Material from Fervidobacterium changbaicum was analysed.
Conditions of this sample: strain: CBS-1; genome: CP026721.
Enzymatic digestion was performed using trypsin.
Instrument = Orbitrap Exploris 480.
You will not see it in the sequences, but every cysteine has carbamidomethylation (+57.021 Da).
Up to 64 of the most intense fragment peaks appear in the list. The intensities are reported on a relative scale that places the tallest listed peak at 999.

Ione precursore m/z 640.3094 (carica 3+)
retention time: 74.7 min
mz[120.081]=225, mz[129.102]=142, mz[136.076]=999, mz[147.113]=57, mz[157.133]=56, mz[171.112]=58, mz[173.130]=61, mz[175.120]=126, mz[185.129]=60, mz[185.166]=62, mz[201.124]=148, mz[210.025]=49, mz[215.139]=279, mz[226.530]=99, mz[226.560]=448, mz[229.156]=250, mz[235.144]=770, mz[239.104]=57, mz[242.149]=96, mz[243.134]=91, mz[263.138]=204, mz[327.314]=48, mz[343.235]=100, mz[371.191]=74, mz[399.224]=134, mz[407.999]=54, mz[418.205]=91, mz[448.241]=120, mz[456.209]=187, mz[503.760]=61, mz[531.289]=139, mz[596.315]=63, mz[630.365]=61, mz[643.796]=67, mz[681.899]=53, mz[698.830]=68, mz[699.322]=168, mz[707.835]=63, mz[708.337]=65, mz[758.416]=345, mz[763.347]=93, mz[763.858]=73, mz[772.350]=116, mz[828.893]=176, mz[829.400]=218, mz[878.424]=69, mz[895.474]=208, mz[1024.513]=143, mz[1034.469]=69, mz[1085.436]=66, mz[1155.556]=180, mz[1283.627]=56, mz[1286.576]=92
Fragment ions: 136.076 = Imm-Y | 171.112 = int AV | 175.120 = y1 | 215.139 = int LE-CO | 235.144 = a2 | 243.134 = int LE | 263.138 = b2 | 371.191 = y8-NH3^2+ | 418.205 = y4 | 448.241 = y9^2+ | 503.760 = y10-H2O^2+ | 531.289 = y5 | 630.365 = y6 | 643.796 = y12^2+ | 698.830 = y13-H2O^2+ | 699.322 = y13-NH3^2+ | 707.835 = y13^2+ | 708.337 = y13^2+ M+1 | 758.416 = y8 | 763.347 = y14-H2O^2+ | 772.350 = y14^2+ | 828.893 = y15^2+ | 829.400 = y15^2+ M+1 | 878.424 = y16^2+ | 895.474 = y9 | 1024.513 = y10 | 1155.556 = y11 | 1286.576 = y12
Candidate: YVLEQMMEHGAVLGGER - 0.99
Modified residues: none; Chemical formula: C82H131N23O26S2; Precursor error: -0.7 ppm; Organism: Fervidobacterium changbaicum